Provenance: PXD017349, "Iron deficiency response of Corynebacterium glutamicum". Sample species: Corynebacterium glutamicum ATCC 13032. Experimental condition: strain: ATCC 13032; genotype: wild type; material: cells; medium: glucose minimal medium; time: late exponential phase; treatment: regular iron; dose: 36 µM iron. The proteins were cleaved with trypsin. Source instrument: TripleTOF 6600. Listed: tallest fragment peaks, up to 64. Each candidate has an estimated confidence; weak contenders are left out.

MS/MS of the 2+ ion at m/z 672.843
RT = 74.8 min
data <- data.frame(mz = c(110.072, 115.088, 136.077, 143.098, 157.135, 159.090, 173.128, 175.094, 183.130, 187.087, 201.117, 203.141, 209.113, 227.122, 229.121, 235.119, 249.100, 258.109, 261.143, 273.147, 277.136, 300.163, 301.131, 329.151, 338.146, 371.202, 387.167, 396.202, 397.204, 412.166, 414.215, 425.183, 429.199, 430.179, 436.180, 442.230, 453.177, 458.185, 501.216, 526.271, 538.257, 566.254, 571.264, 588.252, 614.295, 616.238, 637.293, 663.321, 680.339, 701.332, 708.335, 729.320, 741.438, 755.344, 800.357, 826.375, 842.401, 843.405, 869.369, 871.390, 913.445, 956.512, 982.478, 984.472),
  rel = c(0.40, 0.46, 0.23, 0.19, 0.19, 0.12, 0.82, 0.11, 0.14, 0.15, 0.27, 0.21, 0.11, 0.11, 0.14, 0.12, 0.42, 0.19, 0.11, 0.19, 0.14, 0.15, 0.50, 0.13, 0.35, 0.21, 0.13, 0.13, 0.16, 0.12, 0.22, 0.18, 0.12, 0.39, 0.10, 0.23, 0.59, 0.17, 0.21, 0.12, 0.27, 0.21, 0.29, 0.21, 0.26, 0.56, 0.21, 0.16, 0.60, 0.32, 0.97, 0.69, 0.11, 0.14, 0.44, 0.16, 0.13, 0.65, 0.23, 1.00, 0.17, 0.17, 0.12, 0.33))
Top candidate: AAIDAEHYLASLA (99%)
Modifications: none
Elemental formula: C60H93N15O20
Explained intensity: 31%
Bonds covered: 6 of 12
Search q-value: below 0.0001
Species: Corynebacterium glutamicum
Observed mass: 1343.671 Da
Order taken from the database: A1-A5, A10-S11, L12-A13
Annotated peaks: 203.141 -> y2 +LA | 442.230 -> b5 | 571.264 -> b6 +E | 708.335 -> b7 +H | 871.390 -> b8 +Y | 984.472 -> b9 +L | 115.088 -> a2 | 680.339 -> a7 | 338.146 -> internal-AEH | 414.215 -> internal-HYL | 429.199 -> internal-IDAE | 110.072 -> imm H | 136.077 -> imm Y